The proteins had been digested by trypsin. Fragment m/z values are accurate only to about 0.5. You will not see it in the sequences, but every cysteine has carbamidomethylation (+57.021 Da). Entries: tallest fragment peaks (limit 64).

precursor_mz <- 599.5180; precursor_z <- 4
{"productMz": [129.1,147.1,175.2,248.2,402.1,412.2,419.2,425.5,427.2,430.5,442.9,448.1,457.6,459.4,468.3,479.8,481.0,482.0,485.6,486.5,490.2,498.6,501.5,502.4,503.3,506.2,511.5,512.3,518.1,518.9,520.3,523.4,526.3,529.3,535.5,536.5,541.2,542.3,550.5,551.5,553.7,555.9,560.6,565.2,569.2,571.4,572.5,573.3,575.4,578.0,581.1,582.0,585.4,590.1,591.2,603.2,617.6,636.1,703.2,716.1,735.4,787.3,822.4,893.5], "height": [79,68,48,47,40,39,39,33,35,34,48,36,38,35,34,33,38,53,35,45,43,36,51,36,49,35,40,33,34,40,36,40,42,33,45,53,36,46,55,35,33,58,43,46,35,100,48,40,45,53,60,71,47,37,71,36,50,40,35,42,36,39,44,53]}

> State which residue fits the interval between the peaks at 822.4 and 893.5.
Gap: 71.1 | Match: alanine (A) | Residue mass: 71.0

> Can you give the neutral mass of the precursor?
Multiplying (m/z − 1.00728) by 4 gives a neutral mass of 2394.043 Da.

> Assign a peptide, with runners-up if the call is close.
SSDSHSDSEGEQKKAGEASTETK
Probability: 99%

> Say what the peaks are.
y(1)-18 = 129.1, y(1) or a(2) = 147.1, b(2) = 175.2, y(2) = 248.2, y(5) = 565.2, y(11)^2 = 575.4, b(15)^2 = 787.3, y(8) = 822.4, y(9) = 893.5

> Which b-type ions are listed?
b2 and b15.

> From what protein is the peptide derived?
WW domain-binding protein 4 (Wbp4, Q61048), residues 223 to 245.